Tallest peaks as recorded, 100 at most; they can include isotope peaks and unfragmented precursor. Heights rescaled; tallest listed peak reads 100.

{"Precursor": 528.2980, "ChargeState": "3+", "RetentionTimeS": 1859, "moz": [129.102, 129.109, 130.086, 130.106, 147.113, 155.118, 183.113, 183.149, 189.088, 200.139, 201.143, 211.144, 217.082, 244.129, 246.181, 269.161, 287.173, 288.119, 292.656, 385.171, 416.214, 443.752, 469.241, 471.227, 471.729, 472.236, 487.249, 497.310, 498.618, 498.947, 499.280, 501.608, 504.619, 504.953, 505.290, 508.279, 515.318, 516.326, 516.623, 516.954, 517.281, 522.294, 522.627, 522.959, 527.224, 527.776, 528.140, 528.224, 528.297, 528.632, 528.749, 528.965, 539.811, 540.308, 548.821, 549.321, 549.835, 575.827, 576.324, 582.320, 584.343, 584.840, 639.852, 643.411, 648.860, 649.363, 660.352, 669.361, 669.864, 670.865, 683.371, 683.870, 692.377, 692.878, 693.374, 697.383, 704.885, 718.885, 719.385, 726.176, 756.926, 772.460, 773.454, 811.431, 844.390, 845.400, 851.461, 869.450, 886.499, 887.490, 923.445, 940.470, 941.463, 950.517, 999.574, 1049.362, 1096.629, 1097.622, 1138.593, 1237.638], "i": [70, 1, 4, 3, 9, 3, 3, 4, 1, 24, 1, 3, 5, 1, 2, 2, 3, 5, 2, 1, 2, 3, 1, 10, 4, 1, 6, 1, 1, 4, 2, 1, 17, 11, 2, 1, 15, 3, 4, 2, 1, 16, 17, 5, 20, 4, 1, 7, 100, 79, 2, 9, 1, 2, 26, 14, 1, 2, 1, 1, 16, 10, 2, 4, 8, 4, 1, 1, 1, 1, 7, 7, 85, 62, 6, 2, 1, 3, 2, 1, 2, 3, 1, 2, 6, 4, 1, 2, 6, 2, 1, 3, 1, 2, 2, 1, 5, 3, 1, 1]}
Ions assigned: 147.11 is y_1; 246.18 is y_2; 515.32 is y_5; 643.41 is y_6; 772.46 is y_7; 886.50 is y_8; 443.75 is y_8++; 999.57 is y_9; 1096.63 is y_10; 548.82 is y_10++; 584.34 is y_11++; 648.86 is y_12++; 692.38 is y_13++; 504.62 is y_14+++; 200.14 is b_2; 287.17 is b_3; 416.21 is b_4; 487.25 is b_5; 244.13 is b_5++; 292.66 is b_6++; 697.38 is b_7; 811.43 is b_8; 940.47 is b_9; 669.36 is b_13++; 718.89 is b_14++; 129.10 is y_1-H2O; 130.09 is y_1-NH3; 497.31 is y_5-H2O; 539.81 is y_10-H2O++; 540.31 is y_10-NH3++; 575.83 is y_11-NH3++; 639.85 is y_12-H2O++; 683.37 is y_13-H2O++; 183.11 is b_2-NH3; 269.16 is b_3-H2O; 469.24 is b_5-H2O; 923.45 is b_9-NH3; 660.35 is b_13-H2O++; 522.29 is precursor-H2O+++; 522.63 is precursor-NH3+++; 528.30 is precursor+++; 183.15 is int PL-CO; 189.09 is int SE-CO; 211.14 is int PL; 217.08 is int SE; 288.12 is int SEA; 385.17 is int SEAP; 582.32 is int PLNEK; 130.11 is y_1-H2O iso1; 201.14 is b_2 iso1; 504.95 is y_14+++ iso1; 505.29 is y_14+++ iso2; 516.33 is y_5 iso1; 522.96 is precursor-NH3+++ iso1; 528.63 is precursor+++ iso1; 528.97 is precursor+++ iso2; 549.32 is y_10++ iso1; 576.32 is y_11-NH3++ iso1; 584.84 is y_11++ iso1; 649.36 is y_12++ iso1; 669.86 is b_13++ iso1; 683.87 is y_13-H2O++ iso1; 692.88 is y_13++ iso1; 693.37 is y_13++ iso2; 719.39 is b_14++ iso1
Peptide matches:
- AKSEAPLNEKPATVK (confident, 99%)
Calculated monoisotopic mass: 1581.8726 Da
Mass error: -0.3 ppm
Intensity explained: 88%
Bond coverage: 12 of 14
Neutral mass: 1581.872 Da

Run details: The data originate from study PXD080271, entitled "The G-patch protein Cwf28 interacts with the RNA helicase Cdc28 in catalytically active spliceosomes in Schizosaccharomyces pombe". This one is from Schizosaccharomyces pombe. Conditions of this sample: strain: h- cwf28-TAP::KanMX4; genotype: Cwf28 C-terminally TAP-tagged; material: tandem affinity purification eluate from cells; treatment: bait: Cwf28-TAP; medium: YE + 5S, 32 °C; extract: tandem affinity purification, tryptic digest. Cleaved with trypsin. The spectra come from LTQ Orbitrap Elite, and fragmentation was by HCD.